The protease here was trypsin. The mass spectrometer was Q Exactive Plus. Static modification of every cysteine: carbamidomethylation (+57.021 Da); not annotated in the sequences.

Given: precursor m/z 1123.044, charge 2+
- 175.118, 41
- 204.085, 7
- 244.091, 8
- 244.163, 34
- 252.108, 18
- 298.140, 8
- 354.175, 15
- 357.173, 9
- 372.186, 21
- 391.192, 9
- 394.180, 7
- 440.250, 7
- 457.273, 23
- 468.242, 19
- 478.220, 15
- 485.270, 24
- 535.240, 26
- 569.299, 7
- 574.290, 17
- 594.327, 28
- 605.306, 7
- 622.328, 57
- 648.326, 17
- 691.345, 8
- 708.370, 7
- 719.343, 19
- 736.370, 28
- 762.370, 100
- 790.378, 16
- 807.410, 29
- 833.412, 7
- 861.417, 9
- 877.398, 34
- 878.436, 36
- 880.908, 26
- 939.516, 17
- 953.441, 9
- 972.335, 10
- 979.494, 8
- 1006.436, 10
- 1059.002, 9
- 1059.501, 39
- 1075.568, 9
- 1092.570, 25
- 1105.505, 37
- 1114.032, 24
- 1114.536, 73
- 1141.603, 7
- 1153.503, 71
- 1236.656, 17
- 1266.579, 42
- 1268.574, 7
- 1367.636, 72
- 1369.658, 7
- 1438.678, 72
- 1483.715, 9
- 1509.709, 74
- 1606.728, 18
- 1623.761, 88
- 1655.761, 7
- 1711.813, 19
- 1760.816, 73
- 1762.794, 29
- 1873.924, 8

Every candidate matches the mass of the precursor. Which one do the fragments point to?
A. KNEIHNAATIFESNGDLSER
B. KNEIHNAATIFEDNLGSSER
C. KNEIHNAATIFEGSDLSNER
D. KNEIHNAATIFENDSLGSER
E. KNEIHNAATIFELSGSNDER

Select B (KNEIHNAATIFEDNLGSSER).

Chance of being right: 0.99
Assignments: 175.118 y1, 391.192 y3, 478.220 y4, 535.240 y5, 648.326 y6, 762.370 y7, 877.398 y8, 1006.436 y9, 1153.503 y10, 1266.579 y11, 1367.636 y12, 1438.678 y13, 1509.709 y14, 1623.761 y15, 1760.816 y16, 880.908 y16++, 1873.924 y17, 1059.002 y19++, 372.186 b3, 485.270 b4, 622.328 b5, 736.370 b6, 807.410 b7, 878.436 b8, 979.494 b9, 1092.570 b10, 1483.715 b13, 1606.728 y15-NH3, 354.175 b3-H2O, 468.242 b4-NH3, 605.306 b5-NH3, 719.343 b6-NH3, 790.378 b7-NH3, 861.417 b8-NH3, 457.273 a4, 1114.032 precursor-H2O++, 1114.536 precursor-NH3++, 244.091 internal NE, 252.108 internal HN, 357.173 internal NEI, 394.180 internal HNAA